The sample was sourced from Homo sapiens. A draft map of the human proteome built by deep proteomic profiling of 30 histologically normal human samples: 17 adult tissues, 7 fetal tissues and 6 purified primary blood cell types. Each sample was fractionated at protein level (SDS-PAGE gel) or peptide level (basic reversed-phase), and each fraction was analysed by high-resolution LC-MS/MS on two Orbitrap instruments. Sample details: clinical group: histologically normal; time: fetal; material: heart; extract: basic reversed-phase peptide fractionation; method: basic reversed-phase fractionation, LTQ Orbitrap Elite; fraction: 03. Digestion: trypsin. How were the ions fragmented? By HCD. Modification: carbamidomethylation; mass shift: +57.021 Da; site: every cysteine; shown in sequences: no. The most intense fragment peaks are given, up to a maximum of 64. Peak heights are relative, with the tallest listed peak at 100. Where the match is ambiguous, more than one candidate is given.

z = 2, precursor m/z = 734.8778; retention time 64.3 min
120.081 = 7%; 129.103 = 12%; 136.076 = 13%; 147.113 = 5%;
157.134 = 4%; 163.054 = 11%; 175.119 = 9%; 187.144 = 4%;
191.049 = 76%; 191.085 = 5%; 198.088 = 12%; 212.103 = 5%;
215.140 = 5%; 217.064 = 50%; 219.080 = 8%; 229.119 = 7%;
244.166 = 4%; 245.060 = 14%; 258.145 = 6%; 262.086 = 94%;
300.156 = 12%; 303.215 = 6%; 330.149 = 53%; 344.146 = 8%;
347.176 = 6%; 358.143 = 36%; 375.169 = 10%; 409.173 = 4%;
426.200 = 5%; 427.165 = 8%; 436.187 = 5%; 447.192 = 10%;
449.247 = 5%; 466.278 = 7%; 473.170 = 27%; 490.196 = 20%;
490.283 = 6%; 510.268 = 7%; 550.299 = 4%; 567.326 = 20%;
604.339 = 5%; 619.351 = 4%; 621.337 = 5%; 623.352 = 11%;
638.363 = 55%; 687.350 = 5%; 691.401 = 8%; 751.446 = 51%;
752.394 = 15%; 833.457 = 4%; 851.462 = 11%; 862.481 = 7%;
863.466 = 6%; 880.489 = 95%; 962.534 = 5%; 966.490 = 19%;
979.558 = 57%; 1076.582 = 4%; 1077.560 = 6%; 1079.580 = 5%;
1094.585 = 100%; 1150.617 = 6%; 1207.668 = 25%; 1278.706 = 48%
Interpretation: [Carbamyl]-M[Oxidation]ALDVEIATYRK, probability 99%
Elemental formula: C63H105N17O21S; Precursor error: +1.3 ppm; Backbone bonds with an ion: 11 of 11; Protein match: Desmin (DES, P17661); Protein positions: 396-407; Measured neutral mass: 1467.741 Da; Order not fixed by the main ion series: none
Fragment assignments:
| m/z | ion |
|---|---|
| 147.113 | y1 |
| 303.215 | y2 |
| 466.278 | y3 |
| 567.326 | y4 |
| 638.363 | y5 |
| 751.446 | y6 |
| 880.489 | y7 |
| 979.558 | y8 |
| 490.283 | y8^2+ |
| 1094.585 | y9 |
| 1207.668 | y10 |
| 604.339 | y10^2+ |
| 1278.706 | y11 |
| 191.049 | b1 |
| 262.086 | b2 |
| 375.169 | b3 |
| 490.196 | b4 |
| 129.103 | y1-H2O |
| 449.247 | y3-NH3 |
| 550.299 | y4-NH3 |
| 621.337 | y5-NH3 |
| 862.481 | y7-H2O |
| 863.466 | y7-NH3 |
| 962.534 | y8-NH3 |
| 1076.582 | y9-H2O |
| 1077.560 | y9-NH3 |
| 198.088 | b2-CH4SO |
| 426.200 | b4-CH4SO |
| 163.054 | a1 |
| 347.176 | a3 |
| 229.119 | int LD |
| 300.156 | int ALD |
| 344.146 | int DVE |
| 136.076 | immonium Y |